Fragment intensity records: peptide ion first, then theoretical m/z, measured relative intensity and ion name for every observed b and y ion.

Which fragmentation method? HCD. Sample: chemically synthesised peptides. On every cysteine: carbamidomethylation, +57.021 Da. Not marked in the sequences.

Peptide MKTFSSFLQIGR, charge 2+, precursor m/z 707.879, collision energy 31
175.119	6	y1+
232.140	11	y2+
260.143	58	b2+
345.224	8	y3+
361.190	25	b3+
473.283	11	y4+
508.259	6	b4+
586.367	12	y5+
595.291	3	b5+
642.359	21	y11++
682.323	2	b6+
733.436	13	y6+
820.468	27	y7+
829.391	2	b7+
907.500	49	y8+
942.475	1	b8+
1054.568	49	y9+
1070.534	1	b9+
1155.616	100	y10+
1183.618	1	b10+
1283.711	3	y11+

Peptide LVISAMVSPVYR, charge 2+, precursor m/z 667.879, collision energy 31
175.119	8	y1+
213.160	87	b2+
326.244	9	b3+
338.182	2	y2+
413.276	5	b4+
534.303	24	y4+
561.802	1	y10++
611.337	2	y11++
615.353	4	b6+
621.336	68	y5+
720.404	61	y6+
851.444	65	y7+
922.482	46	y8+
1009.514	100	y9+
1122.598	53	y10+
1221.666	2	y11+

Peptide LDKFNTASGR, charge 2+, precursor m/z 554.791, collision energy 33
175.119	3	y1+
229.118	6	b2+
232.140	3	y2+
319.172	8	y3+
357.213	7	b3+
390.210	17	y4+
440.735	73	y8++
491.257	24	y5+
498.249	37	y9++
504.282	19	b4+
605.300	77	y6+
618.325	3	b5+
719.372	2	b6+
752.369	100	y7+
880.464	13	y8+
995.490	7	y9+

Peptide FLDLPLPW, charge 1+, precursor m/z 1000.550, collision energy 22
261.160	2	b2+
302.150	100	y2+
376.187	19	b3+
489.271	28	b4+
512.287	92	y4+
586.324	37	b5+
625.371	5	y5+
699.408	64	b6+
740.398	2	y6+
796.460	3	b7+

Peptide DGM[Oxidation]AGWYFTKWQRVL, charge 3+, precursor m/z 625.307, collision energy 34
132.102	7	y1+
173.056	15	b2+
231.170	1	y2+
320.091	55	b3+
351.208	1	y5++
387.271	14	y3+
391.128	2	b4+
415.256	11	y6++
448.150	3	b5+
465.780	12	y7++
515.330	35	y4+
539.314	21	y8++
620.846	40	y9++
701.409	100	y5+
713.885	13	y10++
742.396	44	y11++
777.914	46	y12++
829.504	39	y6+
851.432	2	y13++
930.552	50	y7+
1077.620	43	y8+
1240.684	20	y9+
1483.784	1	y11+

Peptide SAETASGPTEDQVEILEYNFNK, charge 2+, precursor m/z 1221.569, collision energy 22
147.113	7	y1+
261.156	28	y2+
288.119	8	b3+
389.167	17	b4+
408.224	30	y3+
460.204	42	b5+
522.267	79	y4+
547.236	52	b6+
604.257	34	b7+
685.330	98	y5+
802.358	11	b9+
814.373	100	y6+
919.944	18	y15++
927.457	98	y7+
931.400	23	b10+
948.455	42	y16++
991.971	67	y17++
1027.489	30	y18++
1040.541	36	y8+
1046.427	13	b11+
1078.013	41	y19++
1142.534	19	y20++
1169.584	64	y9+
1174.486	19	b12+
1268.652	18	y10+
1273.554	37	b13+
1396.711	17	y11+
1402.597	29	b14+
1511.738	38	y12+
1515.681	37	b15+
1628.765	24	b16+
1640.780	11	y13+
1757.808	22	b17+
1838.881	43	y15+
1895.902	41	y16+
1920.871	17	b18+
1982.934	31	y17+

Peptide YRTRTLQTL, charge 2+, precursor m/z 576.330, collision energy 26
132.102	27	y1+
233.150	100	y2+
320.172	30	b2+
339.688	22	b5++
361.208	14	y3+
396.230	26	b6++
421.219	8	b3+
460.259	48	b7++
494.799	14	y8++
510.783	74	b8++
731.441	8	y6+
832.489	74	y7+

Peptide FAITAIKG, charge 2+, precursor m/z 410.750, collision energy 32
204.134	100	y2+
219.113	74	b2+
301.697	1	y6++
317.218	32	y3+
332.197	4	b3+
388.255	27	y4+
433.245	2	b4+
489.303	69	y5+
504.282	2	b5+
602.387	42	y6+
673.424	27	y7+

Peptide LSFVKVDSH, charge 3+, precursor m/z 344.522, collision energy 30
156.077	100	y1+
201.123	12	b2+
243.109	91	y2+
293.153	25	y5++
342.687	21	y6++
358.136	61	y3+
416.222	25	y7++
457.204	88	y4+
459.738	26	y8++
585.299	93	y5+
684.367	44	y6+

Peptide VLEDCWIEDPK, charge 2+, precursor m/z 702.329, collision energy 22
147.113	2	y1+
213.160	93	b2+
244.166	96	y2+
342.202	19	b3+
359.193	28	y3+
457.229	12	b4+
474.218	1	y7++
488.235	31	y4+
596.253	26	y9++
601.319	22	y5+
617.260	7	b5+
652.795	35	y10++
787.398	18	y6+
803.339	12	b6+
916.423	11	b7+
947.429	19	y7+
1045.466	9	b8+
1062.456	44	y8+
1160.493	27	b9+
1191.499	100	y9+
1304.583	6	y10+

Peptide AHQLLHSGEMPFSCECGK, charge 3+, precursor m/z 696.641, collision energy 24
209.103	51	b2+
337.162	11	b3+
350.698	17	b6++
364.165	9	y3+
394.214	14	b7++
487.246	100	b9++
492.699	71	y8++
493.208	37	y4+
552.766	66	b10++
558.220	9	y9++
563.330	14	b5+
601.293	17	b11++
653.238	9	y5+
674.827	11	b12++
700.389	6	b6+
740.270	23	y6+
763.297	9	y13++
819.839	9	y14++
887.339	17	y7+
940.410	51	y16++
973.485	26	b9+
984.391	94	y8+
1104.526	31	b10+
1115.432	9	y9+
1301.496	9	y11+
1388.528	9	y12+